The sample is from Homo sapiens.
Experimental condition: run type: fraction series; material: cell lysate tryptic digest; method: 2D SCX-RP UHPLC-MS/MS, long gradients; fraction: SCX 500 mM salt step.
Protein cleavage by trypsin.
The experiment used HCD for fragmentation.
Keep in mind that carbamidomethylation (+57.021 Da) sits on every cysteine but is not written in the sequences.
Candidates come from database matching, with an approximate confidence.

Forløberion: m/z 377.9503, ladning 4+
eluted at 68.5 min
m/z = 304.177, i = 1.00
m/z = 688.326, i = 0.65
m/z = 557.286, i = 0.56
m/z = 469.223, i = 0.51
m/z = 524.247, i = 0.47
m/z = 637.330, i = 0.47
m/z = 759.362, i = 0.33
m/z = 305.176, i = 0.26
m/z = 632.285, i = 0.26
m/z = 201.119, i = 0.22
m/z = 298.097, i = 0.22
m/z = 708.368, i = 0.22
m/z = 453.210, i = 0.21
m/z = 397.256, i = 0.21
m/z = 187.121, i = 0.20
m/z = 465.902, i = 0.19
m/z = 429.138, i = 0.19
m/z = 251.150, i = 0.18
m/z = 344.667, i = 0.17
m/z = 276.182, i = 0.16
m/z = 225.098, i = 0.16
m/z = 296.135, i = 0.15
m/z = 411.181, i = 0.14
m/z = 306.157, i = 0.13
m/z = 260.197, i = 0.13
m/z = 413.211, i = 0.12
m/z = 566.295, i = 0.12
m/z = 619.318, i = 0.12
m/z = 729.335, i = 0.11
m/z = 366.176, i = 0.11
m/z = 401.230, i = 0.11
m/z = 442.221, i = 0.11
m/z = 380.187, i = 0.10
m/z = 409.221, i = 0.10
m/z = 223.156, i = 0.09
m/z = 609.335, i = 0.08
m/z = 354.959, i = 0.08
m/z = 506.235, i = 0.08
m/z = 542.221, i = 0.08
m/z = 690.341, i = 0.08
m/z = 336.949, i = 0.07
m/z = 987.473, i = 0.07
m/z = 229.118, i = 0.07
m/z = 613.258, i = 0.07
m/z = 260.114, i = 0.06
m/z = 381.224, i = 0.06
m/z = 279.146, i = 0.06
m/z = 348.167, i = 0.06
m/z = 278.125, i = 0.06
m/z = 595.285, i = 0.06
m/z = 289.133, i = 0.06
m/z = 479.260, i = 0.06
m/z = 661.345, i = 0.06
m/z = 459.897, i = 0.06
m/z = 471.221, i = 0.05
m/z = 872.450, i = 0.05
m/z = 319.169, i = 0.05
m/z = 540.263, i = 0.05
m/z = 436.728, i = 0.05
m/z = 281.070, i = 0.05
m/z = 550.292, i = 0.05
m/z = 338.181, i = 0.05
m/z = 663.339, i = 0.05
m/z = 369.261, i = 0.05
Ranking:
  LASHLN[+0.9840]LAMCHLK - 99%
PTMs: deamidation on N6 | Elemental formula: C65H109N19O18S2 | Mass error: +5.4 ppm | Backbone bonds with an ion: 11 of 12 | Source protein: Peptidyl-prolyl cis-trans isomerase FKBP4 (FKBP4, Q02790) | Species: Homo sapiens
Fragment assignments: 260.197 (y2) | 397.256 (y3) | 557.286 (y4) | 279.146 (y4++) | 688.326 (y5) | 344.667 (y5++) | 759.362 (y6) | 380.187 (y6++) | 872.450 (y7) | 436.728 (y7++) | 987.473 (y8) | 619.318 (y10++) | 413.211 (y10+++) | 442.221 (y11+++) | 465.902 (y12+++) | 409.221 (b4) | 637.330 (b6) | 319.169 (b6++) | 540.263 (y4-NH3) | 381.224 (a4) | 609.335 (a6) | 278.125 (int ASH-H2O) | 296.135 (int ASH) | 338.181 (int SHL) | 366.176 (int HLN[+0.9840]) | 411.181 (int CHL) | 429.138 (int MCH) | 453.210 (int SHLN[+0.9840]) | 479.260 (int HLN[+0.9840]L) | 542.221 (int MCHL)